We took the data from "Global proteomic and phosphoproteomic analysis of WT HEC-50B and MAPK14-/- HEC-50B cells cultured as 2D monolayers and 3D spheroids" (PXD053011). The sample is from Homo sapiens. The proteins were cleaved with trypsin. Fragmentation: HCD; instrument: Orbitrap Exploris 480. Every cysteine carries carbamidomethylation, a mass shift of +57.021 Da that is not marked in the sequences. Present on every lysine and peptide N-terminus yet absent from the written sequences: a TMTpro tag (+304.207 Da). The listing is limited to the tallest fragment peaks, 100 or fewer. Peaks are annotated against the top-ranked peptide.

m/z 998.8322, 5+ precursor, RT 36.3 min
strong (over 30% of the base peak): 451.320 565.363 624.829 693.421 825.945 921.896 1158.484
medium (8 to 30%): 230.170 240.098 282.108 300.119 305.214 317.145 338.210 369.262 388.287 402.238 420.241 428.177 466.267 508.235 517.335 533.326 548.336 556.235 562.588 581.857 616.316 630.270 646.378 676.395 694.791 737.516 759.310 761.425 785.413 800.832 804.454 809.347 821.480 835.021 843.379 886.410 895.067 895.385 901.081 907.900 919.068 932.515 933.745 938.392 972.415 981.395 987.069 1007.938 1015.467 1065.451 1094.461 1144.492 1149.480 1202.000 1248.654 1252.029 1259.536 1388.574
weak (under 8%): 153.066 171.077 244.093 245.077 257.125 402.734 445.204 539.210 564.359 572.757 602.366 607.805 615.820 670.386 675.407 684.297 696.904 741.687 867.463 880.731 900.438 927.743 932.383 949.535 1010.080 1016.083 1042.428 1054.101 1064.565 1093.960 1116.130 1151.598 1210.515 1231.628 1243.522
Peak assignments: cleaved tag 305.214, b1 420.241, b6^2 508.235, b2 533.326, b7^2 572.757, b8^2 630.270, b3 670.386, b9^2 694.791, b10^2 759.310, b4 785.413, b5 900.438, b6 1015.467, b8 1259.536, b9 1388.574
Top candidate: DLHDDDEDEEMLETADGESMNTEESNQGSTPSDQQQNKL
Assignment confidence: probable
Modified residues: only the fixed ones
Elemental formula: C187[13C]14H315N51[15N]4O88S2
Precursor mass error: -8.2 ppm
Bond coverage: 10 of 38
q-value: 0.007
Specificity: one end was not made by the enzyme